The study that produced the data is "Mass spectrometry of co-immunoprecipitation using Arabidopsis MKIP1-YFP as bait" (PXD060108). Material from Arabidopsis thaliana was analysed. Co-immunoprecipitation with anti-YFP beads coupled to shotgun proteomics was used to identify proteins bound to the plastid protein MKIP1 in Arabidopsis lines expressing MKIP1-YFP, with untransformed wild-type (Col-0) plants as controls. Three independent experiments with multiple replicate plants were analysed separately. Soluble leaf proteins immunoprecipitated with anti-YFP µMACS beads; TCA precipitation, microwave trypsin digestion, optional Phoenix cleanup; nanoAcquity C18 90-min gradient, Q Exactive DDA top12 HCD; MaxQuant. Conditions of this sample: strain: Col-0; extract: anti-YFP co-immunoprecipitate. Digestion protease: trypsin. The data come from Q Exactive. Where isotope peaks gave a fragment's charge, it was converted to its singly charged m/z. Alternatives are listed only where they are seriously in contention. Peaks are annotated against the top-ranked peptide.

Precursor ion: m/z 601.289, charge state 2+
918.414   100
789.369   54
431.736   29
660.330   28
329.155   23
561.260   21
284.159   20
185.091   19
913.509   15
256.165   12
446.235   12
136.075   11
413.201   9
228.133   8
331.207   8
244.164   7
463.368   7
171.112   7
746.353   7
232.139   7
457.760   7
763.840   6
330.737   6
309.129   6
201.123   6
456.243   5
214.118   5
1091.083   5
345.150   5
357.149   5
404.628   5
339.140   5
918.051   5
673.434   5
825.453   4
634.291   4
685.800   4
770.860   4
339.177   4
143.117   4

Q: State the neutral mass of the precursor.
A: Neutral mass: 1200.563 Da; formula: (m/z − 1.00728) × 2.

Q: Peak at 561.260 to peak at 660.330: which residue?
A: Observed 99.070, residue mass 99.068, matched to valine (V).

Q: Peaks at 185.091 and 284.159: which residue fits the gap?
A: That is a gap of 99.068, so it matches valine (V) (residue mass 99.068).

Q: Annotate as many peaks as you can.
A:
* 232.139 = y2 +GR
* 331.207 = y3 +V
* 446.235 = y4 +D
* 561.260 = y5 +D
* 660.330 = y6 +V
* 789.369 = y7 +E
* 918.414 = y8 +E
* 185.091 = b2 +[Acetyl]-AA
* 284.159 = b3 +V
* 413.201 = b4 +E
* 256.165 = a3
* 143.117 = internal AV-CO
* 171.112 = internal AV

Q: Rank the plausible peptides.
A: [Acetyl]-AAVEEVDDVGR
Chance of being right: 99%
Runners-up: none in contention

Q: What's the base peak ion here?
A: The identity of the m/z 918.414 peak is y8: the last 8 residues (EEVDDVGR), charge 1+.

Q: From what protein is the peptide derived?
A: Uncharacterized protein At1g09290 (At1g09290, Q8H122), residues 27 to 37; the same sequence is also encoded elsewhere (other genes: 3).

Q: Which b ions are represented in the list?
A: b2, b3 and b4.

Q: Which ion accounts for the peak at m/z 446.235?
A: The peak at m/z 446.235 is assigned to y4, which represents the last 4 residues (DVGR), charge 1+.